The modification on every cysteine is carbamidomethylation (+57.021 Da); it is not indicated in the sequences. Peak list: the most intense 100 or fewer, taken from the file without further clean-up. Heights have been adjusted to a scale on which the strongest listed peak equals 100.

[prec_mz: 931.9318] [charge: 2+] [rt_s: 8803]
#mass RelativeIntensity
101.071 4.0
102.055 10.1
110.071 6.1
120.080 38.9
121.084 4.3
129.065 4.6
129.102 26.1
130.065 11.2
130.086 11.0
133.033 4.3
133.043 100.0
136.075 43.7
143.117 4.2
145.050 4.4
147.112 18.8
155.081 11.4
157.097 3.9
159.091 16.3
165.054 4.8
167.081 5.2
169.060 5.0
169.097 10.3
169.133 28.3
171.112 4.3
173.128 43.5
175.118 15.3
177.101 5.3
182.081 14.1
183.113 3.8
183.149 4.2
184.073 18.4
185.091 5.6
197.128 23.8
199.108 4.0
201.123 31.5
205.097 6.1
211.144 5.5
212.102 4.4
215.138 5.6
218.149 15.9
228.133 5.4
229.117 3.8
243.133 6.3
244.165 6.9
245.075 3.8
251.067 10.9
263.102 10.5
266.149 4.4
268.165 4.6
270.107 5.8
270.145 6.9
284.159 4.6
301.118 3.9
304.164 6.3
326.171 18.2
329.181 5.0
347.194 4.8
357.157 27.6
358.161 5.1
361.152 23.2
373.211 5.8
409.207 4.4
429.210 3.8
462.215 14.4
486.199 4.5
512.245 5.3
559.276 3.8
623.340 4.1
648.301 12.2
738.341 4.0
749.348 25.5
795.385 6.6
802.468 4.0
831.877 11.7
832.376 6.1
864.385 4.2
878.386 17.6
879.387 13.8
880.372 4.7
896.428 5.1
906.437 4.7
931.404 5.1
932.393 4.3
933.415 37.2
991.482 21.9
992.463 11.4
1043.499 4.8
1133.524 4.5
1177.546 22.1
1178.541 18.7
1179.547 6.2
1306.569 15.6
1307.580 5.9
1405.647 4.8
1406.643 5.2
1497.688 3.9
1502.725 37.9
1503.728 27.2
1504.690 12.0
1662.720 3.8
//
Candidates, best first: {"SICPVEWLETWDEAK": 0.99}
Mods: only the fixed ones
Elemental formula: C84H123N19O27S
Monoisotopic mass: 1861.8557 Da
Precursor error: -3.5 ppm
Explained intensity: 55%
Order taken from the database: S1-I2
What each peak is: 102.055 [immonium E], 129.102 [y1-H2O], 130.086 [y1-NH3], 133.043 [immonium C(cam)], 147.112 [y1], 159.091 [immonium W], 173.128 [a2], 183.113 [b2-H2O], 201.123 [b2], 218.149 [y2], 326.171 [int. PVE], 329.181 [y3-H2O], 347.194 [y3], 357.157 [int. CPV], 358.161 [int. CPV isotope], 361.152 [b3], 429.210 [int. EWL], 462.215 [y4], 486.199 [int. CPVE], 512.245 [int. PVEW], 648.301 [y5], 749.348 [y6], 831.877 [y13 2+], 832.376 [y13 2+ isotope], 878.386 [y7], 879.387 [y7 isotope], 991.482 [y8], 1177.546 [y9], 1178.541 [y9 isotope], 1179.547 [y9 2nd isotope], 1306.569 [y10], 1307.580 [y10 isotope], 1405.647 [y11], 1406.643 [y11 isotope], 1502.725 [y12], 1503.728 [y12 isotope], 1662.720 [y13]

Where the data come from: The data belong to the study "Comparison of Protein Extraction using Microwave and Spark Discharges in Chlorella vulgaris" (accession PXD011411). Taxon: Chlorella vulgaris. The sample: material: whole cells; treatment: spark discharge; extract: pellet; time: directly processed. The proteins underwent trypsin digestion. These are HCD spectra acquired on Q Exactive.